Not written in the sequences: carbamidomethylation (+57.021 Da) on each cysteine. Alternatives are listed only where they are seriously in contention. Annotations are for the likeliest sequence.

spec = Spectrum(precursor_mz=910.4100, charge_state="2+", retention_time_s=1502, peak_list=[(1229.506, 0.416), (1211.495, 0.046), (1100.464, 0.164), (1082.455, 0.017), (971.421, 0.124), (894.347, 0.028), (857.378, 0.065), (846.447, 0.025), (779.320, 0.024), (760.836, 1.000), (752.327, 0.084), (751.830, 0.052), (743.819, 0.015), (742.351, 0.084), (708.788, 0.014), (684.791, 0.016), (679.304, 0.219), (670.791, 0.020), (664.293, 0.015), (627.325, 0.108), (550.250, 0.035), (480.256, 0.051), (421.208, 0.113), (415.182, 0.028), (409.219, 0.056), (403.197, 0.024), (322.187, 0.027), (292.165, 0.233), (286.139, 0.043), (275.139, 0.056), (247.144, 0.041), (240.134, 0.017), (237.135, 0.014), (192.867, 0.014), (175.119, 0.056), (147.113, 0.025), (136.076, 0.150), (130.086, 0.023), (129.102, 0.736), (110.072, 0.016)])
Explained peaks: 760.836 = y12^2+, 1229.506 = y10, 292.165 = int KY, 679.304 = y11^2+, 1100.464 = y9, 136.076 = Y immonium, 971.421 = y8, 421.208 = int YKE, 627.325 = y5, 752.327 = y12-NH3^2+, 742.351 = y6, 857.378 = y7, 409.219 = y3, 175.119 = y1, 751.830 = y12-H2O^2+, 480.256 = y4, 1211.495 = y10-H2O, 550.250 = int YKEE, 322.187 = y2, 403.197 = int YKE-H2O, 670.791 = b10^2+, 1082.455 = y9-H2O
Proposed peptide: (+42.01)-EKYKEENDDFASFR (secure)
Mods: acetylation on the N-terminus
Calculated mass: 1818.8061 Da
Order not fixed by the main ion series: E1-K2

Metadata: The analysed material came from Homo sapiens. Conditions of this sample: material: blood plasma; clinical group: obesity; extract: undepleted plasma digest. Fragmentation = HCD.